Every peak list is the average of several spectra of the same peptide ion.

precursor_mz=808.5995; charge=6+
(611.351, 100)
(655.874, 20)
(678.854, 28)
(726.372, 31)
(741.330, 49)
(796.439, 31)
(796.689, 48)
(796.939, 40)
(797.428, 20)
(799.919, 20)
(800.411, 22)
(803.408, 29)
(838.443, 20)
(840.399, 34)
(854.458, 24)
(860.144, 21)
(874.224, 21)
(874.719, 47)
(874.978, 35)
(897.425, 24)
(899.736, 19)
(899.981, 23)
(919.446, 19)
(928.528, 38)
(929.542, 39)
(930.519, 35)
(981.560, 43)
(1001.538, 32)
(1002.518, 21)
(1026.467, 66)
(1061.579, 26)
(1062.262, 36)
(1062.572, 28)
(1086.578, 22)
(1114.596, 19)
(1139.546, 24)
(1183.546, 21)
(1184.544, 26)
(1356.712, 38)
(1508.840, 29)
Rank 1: GHAAFAEGVGEILTPVDPPEKWYLVAHPGVSIPTPVIFKDPELPR (prob. 90%)
Chemical formula: C228H345N55O62
Calculated monoisotopic mass: 4845.5534 Da
Bond coverage: 13 of 44
Order taken from the database: G1-G8, L13-D17, P18-H27, P28-I32, P33-T34, P35-I37, P41-R45
Assigned peaks: {"611.351": "y5+", "726.372": "y6+", "854.458": "y7+", "1001.538": "y8+", "655.874": "y11++", "1508.840": "y13+", "981.560": "y18++", "1061.579": "y28+++", "741.330": "b8+", "840.399": "b9+", "897.425": "b10+", "1026.467": "b11+", "1139.546": "b12+"}

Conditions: Taxon: Escherichia coli. Fragmentation type: HCD.